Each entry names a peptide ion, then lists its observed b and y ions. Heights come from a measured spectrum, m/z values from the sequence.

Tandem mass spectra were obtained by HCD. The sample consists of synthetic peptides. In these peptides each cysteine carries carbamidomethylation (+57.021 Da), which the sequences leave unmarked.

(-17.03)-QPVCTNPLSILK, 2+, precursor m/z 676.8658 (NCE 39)
147.113 (609) y1,
209.092 (549) b2,
260.197 (579) y2,
308.160 (150) b3,
335.729 (40) y6^2,
373.281 (210) y3,
460.313 (529) y4,
468.191 (130) b4,
569.239 (40) b5,
573.397 (90) y5,
670.450 (999) y6,
683.282 (40) b6,
780.334 (40) b7,
784.493 (270) y7,
885.540 (270) y8,
1045.571 (130) y9,
1144.639 (40) y10,
1241.692 (40) y11

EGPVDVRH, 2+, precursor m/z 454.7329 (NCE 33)
156.077 (350) y1,
187.071 (30) b2,
263.640 (20) y4^2,
284.124 (20) b3,
312.178 (90) y2,
361.701 (360) y6^2,
390.212 (130) y7^2,
411.246 (619) y3,
526.273 (999) y4,
625.342 (380) y5,
722.394 (110) y6,
753.389 (30) b7,
779.416 (40) y7

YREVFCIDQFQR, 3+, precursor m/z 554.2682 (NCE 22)
175.119 (110) y1,
225.627 (20) y3^2,
289.656 (30) y4^2,
303.178 (120) y2,
320.172 (20) b2,
347.169 (120) y5^2,
348.179 (70) b5^2,
403.711 (120) y6^2,
428.195 (549) b6^2,
449.214 (10) b3,
450.246 (320) y3,
483.727 (120) y7^2,
484.737 (150) b7^2,
542.250 (160) b8^2,
548.283 (270) b4,
557.261 (50) y8^2,
578.305 (370) y4,
606.279 (70) b9^2,
679.814 (30) b10^2,
693.331 (999) y5,
695.351 (400) b5,
743.843 (20) b11^2,
806.416 (350) y6,
855.382 (450) b6,
966.446 (80) y7,
968.466 (120) b7,
1083.493 (40) b8,
1211.551 (20) b9

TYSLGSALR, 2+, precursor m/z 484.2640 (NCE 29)
175.119 (40) y1,
265.118 (180) b2,
352.150 (60) b3,
359.240 (10) y3,
446.272 (50) y4,
503.294 (380) y5,
616.378 (190) y6,
703.410 (999) y7,
866.473 (30) y8